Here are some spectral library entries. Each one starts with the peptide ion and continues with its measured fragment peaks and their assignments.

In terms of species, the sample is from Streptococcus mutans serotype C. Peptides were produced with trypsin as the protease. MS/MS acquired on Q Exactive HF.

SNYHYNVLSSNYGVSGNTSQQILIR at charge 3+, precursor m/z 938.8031
m=193.451;h=5
m=201.124;h=6 int. LS
m=217.531;h=36
m=288.203;h=18 y2
m=303.648;h=6
m=303.684;h=19
m=401.286;h=25 y3
m=474.209;h=7 a4
m=502.203;h=18 b4
m=514.374;h=9 y4
m=642.429;h=16 y5
m=665.271;h=7 b5
m=770.489;h=8 y6
m=779.301;h=10 b6
m=857.525;h=32 y7
m=858.516;h=10
m=878.375;h=43 b7
m=946.499;h=7
m=958.556;h=23 y8
m=974.442;h=6 b8-NH3
m=991.458;h=28 b8
m=1072.607;h=18 y9
m=1078.474;h=10 b9
m=1112.605;h=8 y10-NH3
m=1129.635;h=48 y10
m=1130.612;h=21
m=1198.649;h=7 y11-H2O
m=1199.628;h=8 y11-NH3
m=1216.667;h=100 y11
m=1279.563;h=8 b11
m=1334.757;h=7
m=1372.737;h=26 y13
m=1396.623;h=9
m=1397.629;h=20
m=1442.587;h=7
m=1499.643;h=19 b13
Chance of being right: 90%

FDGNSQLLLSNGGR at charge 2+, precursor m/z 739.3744
m=120.081;h=51 Imm-F
m=129.103;h=12
m=217.351;h=54
m=303.659;h=39
m=403.202;h=15 y4
m=490.239;h=57 y5
m=603.323;h=81 y6
m=716.408;h=100 y7
m=829.494;h=62 y8
m=957.549;h=17 y9
m=1044.568;h=51 y10
Chance of being right: 99%

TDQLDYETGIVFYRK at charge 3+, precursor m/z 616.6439
m=129.102;h=55 y1-H2O
m=136.075;h=100 Imm-Y
m=147.113;h=27 y1
m=171.076;h=31
m=175.119;h=48
m=183.113;h=61
m=189.087;h=27 a2
m=197.128;h=31
m=201.123;h=86
m=211.108;h=26
m=217.081;h=32 b2
m=221.127;h=40
m=235.119;h=39
m=244.093;h=28
m=251.102;h=30
m=284.171;h=24
m=303.691;h=34
m=323.170;h=47
m=345.141;h=22 b3
m=363.214;h=24
m=381.223;h=61
m=466.251;h=49
m=569.251;h=24
m=581.274;h=25
m=613.345;h=73 y4
m=622.307;h=37
m=631.349;h=46
m=694.360;h=25
m=695.362;h=26
m=712.414;h=85 y5
m=735.389;h=26
m=744.441;h=45
m=857.533;h=45
m=882.518;h=58 y7
m=918.474;h=29
m=983.563;h=63 y8
m=984.543;h=22
m=985.568;h=33
m=1007.511;h=31
m=1112.599;h=35 y9
Chance of being right: 99%